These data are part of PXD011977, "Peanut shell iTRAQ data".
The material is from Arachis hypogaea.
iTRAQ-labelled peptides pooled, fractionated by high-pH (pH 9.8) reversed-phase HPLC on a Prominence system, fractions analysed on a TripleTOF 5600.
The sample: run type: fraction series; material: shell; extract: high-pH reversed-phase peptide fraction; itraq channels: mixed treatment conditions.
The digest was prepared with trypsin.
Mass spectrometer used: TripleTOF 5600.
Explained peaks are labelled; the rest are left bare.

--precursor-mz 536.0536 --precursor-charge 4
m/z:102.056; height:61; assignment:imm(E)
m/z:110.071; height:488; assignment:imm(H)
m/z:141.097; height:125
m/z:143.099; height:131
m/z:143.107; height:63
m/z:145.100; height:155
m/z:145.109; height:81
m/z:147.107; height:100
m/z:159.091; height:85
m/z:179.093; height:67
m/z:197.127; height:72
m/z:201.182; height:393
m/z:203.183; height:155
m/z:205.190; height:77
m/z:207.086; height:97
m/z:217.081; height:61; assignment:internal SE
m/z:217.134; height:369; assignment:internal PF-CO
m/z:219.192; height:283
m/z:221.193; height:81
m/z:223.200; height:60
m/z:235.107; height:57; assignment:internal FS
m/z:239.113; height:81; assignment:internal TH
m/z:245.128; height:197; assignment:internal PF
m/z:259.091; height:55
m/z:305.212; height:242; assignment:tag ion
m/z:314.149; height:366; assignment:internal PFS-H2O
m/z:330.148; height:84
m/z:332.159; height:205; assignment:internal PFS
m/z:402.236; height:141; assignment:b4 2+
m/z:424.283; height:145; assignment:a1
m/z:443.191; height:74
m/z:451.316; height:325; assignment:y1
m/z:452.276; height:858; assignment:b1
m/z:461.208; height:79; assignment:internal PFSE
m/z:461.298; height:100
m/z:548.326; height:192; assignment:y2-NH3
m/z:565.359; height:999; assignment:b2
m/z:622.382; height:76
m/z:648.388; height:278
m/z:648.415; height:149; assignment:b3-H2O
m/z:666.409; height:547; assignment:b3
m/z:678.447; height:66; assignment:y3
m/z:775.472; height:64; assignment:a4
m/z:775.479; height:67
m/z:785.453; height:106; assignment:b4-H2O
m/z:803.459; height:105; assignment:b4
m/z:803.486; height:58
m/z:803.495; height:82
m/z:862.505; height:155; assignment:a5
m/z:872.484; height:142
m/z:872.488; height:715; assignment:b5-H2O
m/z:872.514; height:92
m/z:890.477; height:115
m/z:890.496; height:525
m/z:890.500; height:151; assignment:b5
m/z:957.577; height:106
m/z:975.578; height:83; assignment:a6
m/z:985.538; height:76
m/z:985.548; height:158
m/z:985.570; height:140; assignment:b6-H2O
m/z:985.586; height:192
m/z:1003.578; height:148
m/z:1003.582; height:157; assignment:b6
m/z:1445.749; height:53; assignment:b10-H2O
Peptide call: [iTRAQ8plex]-FITHSIPFSEINK[iTRAQ8plex]
Assignment confidence: very strong
Other contenders: none
Modified residues: an iTRAQ 8-plex tag on the N-terminus and an iTRAQ 8-plex tag on K13 | Backbone bonds with an ion: 8 of 12 | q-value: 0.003 | Source protein: Alcohol dehydrogenase 1 (Ahy_B08g094338, A0A444Y8L6) | Observed mass: 2140.185 Da | Order taken from the database: P7-E10, I11-N12